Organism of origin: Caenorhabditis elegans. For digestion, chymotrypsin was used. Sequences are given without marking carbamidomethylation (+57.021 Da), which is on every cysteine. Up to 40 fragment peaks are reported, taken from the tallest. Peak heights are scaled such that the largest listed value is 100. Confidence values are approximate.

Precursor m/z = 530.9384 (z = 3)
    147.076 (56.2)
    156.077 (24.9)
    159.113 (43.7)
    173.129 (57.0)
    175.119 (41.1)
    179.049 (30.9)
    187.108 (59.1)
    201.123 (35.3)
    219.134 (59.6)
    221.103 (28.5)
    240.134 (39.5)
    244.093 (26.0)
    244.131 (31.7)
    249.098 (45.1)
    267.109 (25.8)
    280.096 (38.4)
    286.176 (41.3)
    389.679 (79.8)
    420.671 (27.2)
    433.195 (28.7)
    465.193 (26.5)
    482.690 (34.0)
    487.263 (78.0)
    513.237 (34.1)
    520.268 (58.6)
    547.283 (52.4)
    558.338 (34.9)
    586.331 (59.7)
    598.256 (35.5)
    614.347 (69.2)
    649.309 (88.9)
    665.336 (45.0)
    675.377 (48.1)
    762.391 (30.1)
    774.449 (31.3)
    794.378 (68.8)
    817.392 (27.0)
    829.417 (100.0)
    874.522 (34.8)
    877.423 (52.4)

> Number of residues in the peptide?
13 amino acid residues.

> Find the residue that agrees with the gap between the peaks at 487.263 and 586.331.
The gap comes to 99.068. The residue that fits is valine (V), residue mass 99.068.

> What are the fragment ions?
| m/z | ion |
|---|---|
| 175.119 | y1 +R |
| 520.268 | y4 +GCK |
| 649.309 | y5 +E |
| 762.391 | y6 +I |
| 877.423 | y7 +D |
| 487.263 | b4 |
| 586.331 | b5 +V |
| 829.417 | b7 +QD |
| 558.338 | a5 |

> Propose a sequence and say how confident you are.
RTTQVQDIEGCKR, 99%

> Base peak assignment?
The ion b7 accounts for m/z 829.417: the first 7 residues (RTTQVQD), charge 1+.

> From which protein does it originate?
Peptidase M16 N-terminal domain-containing protein (ucr-2.3, Q9TZ33), residues 341 to 353.

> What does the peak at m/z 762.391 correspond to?
The annotation at m/z 762.391 is y6, which stands for the last 6 residues (IEGCKR), charge 1+.

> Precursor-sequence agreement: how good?
Since the calculated m/z is 530.9387, the error works out to -0.6 ppm.